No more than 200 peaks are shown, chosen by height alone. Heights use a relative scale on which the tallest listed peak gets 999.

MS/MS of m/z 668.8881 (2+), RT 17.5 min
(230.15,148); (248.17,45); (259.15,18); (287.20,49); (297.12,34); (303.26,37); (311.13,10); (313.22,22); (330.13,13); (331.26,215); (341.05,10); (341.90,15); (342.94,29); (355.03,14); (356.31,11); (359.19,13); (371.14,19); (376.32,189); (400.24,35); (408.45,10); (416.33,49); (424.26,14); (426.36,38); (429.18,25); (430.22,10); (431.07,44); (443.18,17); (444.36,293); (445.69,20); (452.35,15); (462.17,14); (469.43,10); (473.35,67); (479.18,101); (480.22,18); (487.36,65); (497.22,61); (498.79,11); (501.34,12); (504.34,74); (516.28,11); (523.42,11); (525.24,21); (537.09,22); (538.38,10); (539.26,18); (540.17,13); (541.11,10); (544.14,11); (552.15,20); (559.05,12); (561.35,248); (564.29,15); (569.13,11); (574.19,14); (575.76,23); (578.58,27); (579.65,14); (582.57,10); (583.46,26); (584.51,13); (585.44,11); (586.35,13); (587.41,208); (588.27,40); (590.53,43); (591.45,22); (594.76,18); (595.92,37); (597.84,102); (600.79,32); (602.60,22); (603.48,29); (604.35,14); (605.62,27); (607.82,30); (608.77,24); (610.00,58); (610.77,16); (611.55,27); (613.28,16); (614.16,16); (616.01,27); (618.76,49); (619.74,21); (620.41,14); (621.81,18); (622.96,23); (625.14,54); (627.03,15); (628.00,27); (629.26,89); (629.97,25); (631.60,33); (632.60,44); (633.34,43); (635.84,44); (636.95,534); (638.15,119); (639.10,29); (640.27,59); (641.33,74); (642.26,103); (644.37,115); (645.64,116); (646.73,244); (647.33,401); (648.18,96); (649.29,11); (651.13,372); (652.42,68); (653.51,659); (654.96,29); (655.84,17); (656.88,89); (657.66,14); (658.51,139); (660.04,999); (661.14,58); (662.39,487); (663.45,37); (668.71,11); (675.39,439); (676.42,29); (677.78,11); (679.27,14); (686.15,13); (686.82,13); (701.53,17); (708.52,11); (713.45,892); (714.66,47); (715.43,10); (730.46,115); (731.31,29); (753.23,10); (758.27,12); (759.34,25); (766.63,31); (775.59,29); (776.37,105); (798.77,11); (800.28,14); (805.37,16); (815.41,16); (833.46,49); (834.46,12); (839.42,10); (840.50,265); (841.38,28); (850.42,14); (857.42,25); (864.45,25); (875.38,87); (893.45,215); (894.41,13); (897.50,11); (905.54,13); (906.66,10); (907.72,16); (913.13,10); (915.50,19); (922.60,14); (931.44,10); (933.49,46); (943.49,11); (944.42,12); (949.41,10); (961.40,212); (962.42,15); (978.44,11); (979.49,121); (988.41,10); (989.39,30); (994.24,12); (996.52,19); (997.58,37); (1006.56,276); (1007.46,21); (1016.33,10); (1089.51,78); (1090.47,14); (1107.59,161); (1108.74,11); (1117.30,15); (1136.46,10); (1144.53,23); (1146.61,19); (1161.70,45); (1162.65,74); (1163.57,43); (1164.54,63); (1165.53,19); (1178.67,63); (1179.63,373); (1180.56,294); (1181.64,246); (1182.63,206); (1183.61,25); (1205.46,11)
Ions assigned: a1 303.26; b1 331.26; y1 376.32; a2 416.33; b2-H2O 426.36; b2 444.36; y2-NH3 487.36; y2 504.34; y3 561.35; b3-H2O 644.37; p-H2O^2 660.04; b3 662.39; b3+i 663.45; y4 675.39; y4+i 676.42; b4 776.37; b5 833.46; b5+i 834.46; y5 893.45; y5+i 894.41; b6 961.40; b6+i 962.42; y6 1006.56; y6+i 1007.46
What it could be:
* [TMT6plex]-TLW[Dioxidation]NGQK[TMT6plex]	0.90
Formula: C54[13C]8H99N13[15N]2O17; Monoisotopic mass: 1335.7552 Da; Intensity explained: 30%; Cleavages seen: 6 of 6; Protein: Adenylyl cyclase-associated protein 1 (CAP1, Q01518); Residues: 459-465

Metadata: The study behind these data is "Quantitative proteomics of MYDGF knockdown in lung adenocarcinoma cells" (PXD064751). Sample: Homo sapiens. Peptides were produced with trypsin as the protease. MS2 spectra: CID, acquired on Orbitrap Fusion Lumos. MS2 resolution: low (0.5 m/z tolerance).